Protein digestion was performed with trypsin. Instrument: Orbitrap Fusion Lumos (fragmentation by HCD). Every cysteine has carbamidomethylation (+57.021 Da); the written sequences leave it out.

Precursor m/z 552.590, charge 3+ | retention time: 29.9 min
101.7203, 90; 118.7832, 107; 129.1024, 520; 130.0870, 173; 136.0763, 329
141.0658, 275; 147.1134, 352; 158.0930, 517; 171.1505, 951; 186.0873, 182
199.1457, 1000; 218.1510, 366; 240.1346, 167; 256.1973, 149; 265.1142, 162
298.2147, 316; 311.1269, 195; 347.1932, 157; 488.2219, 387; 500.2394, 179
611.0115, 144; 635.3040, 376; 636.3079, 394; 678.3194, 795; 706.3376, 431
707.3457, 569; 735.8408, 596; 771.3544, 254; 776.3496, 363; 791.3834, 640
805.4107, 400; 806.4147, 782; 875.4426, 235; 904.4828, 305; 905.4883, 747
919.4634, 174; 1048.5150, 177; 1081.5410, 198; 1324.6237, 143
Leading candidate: NADGSYEKLDSEEAK
Probability correct: 99%
Backbone bonds with an ion: 9 of 14
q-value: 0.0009
Neutral mass: 1654.748 Da
Residues whose order the peaks leave open: G4-Y6, L9-E12
Peaks accounted for: y(1)-H2O 129.10, y(1)-NH3 130.09, Y immonium 136.08, y(1) 147.11, a(2) 158.09, b(2) 186.09, y(2) 218.15, y(3) 347.19, y(12)²⁺ 678.32, y(13)²⁺ 735.84, y(14)²⁺ 771.35, y(7) 791.38, y(8) 919.46, y(9) 1048.52
Further peaks fit a co-eluting peptide: VVVVAGETGSGK, charge 2, m/z 551.82; its peaks: b(2) 199.15, b(3) 298.21, y(7) 635.30, y(8) 706.34, y(9) 805.41